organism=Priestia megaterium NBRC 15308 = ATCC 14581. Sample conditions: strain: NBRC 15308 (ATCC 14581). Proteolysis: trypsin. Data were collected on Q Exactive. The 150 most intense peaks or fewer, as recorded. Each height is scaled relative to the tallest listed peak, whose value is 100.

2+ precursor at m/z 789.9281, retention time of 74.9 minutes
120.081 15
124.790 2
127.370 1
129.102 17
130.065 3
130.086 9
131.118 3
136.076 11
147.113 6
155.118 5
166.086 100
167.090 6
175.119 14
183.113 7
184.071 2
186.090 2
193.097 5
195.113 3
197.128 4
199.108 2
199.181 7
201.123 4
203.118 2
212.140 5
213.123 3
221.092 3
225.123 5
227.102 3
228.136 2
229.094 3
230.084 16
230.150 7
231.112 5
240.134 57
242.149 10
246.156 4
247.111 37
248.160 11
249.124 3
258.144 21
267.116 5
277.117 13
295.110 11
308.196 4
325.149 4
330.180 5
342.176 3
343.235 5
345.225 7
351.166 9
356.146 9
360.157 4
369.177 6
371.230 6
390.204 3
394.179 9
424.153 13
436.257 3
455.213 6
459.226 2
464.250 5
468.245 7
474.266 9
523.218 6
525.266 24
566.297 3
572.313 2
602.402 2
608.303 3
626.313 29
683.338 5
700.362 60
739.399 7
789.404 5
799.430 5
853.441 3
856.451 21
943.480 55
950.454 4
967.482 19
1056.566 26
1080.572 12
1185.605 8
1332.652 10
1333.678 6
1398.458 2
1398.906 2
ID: GSLLQINNITGGYTK
Conf.: very strong, 99%
Theoretical neutral mass: 1577.8413 Da
Error: +0.2 ppm
Explained intensity: 29%
Bonds covered: 11 of 14
Organism: Priestia megaterium
Neutral mass: 1577.842 Da
Annotated peaks:
129.10 y(1)-H2O
130.09 y(1)-NH3
136.08 Imm-Y
147.11 y(1)
230.15 a(3)
240.13 b(3)-H2O
248.16 y(2)
258.14 b(3)
342.18 internal INN
343.24 a(4)
371.23 b(4)
468.25 y(4)
525.27 y(5)
608.30 y(6)-H2O
626.31 y(6)
739.40 y(7)
853.44 y(8)
950.45 y(9)-NH3
967.48 y(9)
1080.57 y(10)